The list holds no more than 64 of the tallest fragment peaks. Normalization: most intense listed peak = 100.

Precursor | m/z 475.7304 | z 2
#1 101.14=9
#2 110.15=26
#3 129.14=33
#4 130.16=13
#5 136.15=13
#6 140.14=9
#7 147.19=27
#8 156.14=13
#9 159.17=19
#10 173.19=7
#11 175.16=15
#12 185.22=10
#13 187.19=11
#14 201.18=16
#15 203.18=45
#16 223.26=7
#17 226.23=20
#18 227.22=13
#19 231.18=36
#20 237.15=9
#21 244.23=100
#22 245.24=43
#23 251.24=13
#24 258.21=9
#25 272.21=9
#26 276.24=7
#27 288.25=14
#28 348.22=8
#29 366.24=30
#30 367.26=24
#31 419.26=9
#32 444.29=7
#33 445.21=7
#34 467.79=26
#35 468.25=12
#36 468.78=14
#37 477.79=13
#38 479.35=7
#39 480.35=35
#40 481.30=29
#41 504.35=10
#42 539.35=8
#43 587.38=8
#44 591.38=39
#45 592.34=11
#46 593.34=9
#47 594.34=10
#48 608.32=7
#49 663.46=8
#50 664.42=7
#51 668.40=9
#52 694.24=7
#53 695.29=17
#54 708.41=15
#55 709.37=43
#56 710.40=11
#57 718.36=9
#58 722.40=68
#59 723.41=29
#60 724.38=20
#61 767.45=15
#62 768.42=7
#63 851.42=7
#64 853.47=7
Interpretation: QC[Carbamidomethyl]YINPR (40%); else GVSVEDTDK selected as M+1 (5%)
The evidence is split between these peptides.
Fragment ions for the first candidate: 175.16 is y1 +R; 272.21 is y2 +P; 101.14 is a1; 136.15 is imm Y

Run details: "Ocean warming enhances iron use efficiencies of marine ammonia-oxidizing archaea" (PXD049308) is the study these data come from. The sample derives from Nitrosopumilus maritimus SCM1. Experimental condition: strain: SCM1; material: whole cells; medium: trace metal clean medium with 1 mM ammonia. Enzymatic digestion was performed using trypsin. Data acquired on Orbitrap Fusion. Fragment masses are of low resolution, good to about 0.5 m/z.